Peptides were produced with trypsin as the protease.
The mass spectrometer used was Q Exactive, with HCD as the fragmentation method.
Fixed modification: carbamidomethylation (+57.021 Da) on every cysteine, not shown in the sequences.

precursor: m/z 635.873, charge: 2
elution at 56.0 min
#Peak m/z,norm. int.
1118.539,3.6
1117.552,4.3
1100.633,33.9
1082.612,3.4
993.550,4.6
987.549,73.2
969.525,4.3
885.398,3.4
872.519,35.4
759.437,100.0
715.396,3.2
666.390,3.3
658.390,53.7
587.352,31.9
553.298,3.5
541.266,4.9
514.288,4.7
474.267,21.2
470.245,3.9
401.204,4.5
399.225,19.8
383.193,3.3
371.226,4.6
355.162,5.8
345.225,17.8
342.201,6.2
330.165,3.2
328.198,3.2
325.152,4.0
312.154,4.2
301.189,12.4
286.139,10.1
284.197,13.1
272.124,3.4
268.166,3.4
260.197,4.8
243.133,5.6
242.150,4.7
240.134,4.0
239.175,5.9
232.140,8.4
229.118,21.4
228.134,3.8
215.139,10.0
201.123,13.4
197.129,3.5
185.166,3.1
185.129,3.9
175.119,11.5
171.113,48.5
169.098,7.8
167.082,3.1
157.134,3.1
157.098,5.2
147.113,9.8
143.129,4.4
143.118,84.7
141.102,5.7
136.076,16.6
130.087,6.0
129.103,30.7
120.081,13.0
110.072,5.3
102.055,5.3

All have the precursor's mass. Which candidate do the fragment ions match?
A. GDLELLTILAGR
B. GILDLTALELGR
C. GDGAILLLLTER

GILDLTALELGR, choice B. The b and y ions that match come to 3 for A, 13 for B and 1 for C.

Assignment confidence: 0.99
Fragment matches: 102.06 = imm E; 143.12 = a2; 157.13 = int AL-CO; 171.11 = b2; 175.12 = y1; 185.13 = int AL; 197.13 = int LT-H2O; 201.12 = int LD-CO; 215.14 = int LT; 229.12 = int LD; 232.14 = y2; 243.13 = int LE; 284.20 = b3; 312.15 = int DLT-H2O; 328.20 = y3-NH3; 330.17 = int DLT; 342.20 = int ILD; 345.23 = y3; 399.23 = b4; 401.20 = int DLTA; 474.27 = y4; 587.35 = y5; 658.39 = y6; 759.44 = y7; 872.52 = y8; 987.55 = y9; 1082.61 = y10-H2O; 1100.63 = y10